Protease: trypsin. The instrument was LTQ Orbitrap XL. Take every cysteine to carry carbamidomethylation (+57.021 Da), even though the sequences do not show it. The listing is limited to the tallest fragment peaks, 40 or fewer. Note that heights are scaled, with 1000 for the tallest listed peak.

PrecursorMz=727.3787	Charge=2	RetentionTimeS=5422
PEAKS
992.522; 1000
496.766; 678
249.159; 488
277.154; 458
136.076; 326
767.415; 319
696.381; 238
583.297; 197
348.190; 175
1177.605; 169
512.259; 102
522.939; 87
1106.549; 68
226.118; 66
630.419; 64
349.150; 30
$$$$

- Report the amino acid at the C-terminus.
  Arginine, written R.

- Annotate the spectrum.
  imm(Y) = 136.076 | internal-PQ = 226.118 | a2 = 249.159 | b2 = 277.154 | b3 = 348.190 | internal-YAN = 349.150 | y9(2+) = 496.766 | y4 = 512.259 | y5 = 583.297 | y6 = 696.381 | y7 = 767.415 | y9 = 992.522 | y10 = 1106.549 | y11 = 1177.605

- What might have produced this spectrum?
  LYANPQALAAHER - secure, 99%

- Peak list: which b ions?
  b2 and b3.

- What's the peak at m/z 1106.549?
  The peak at m/z 1106.549 is the ion y10, which here means the last 10 residues (NPQALAAHER), charge 1+.

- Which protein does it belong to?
  Pseudouridine synthase (rluA, A0A140FW29), residues 172 to 184.

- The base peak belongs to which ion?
  Ion y9 is the peak at m/z 992.522: the last 9 residues (PQALAAHER), charge 1+.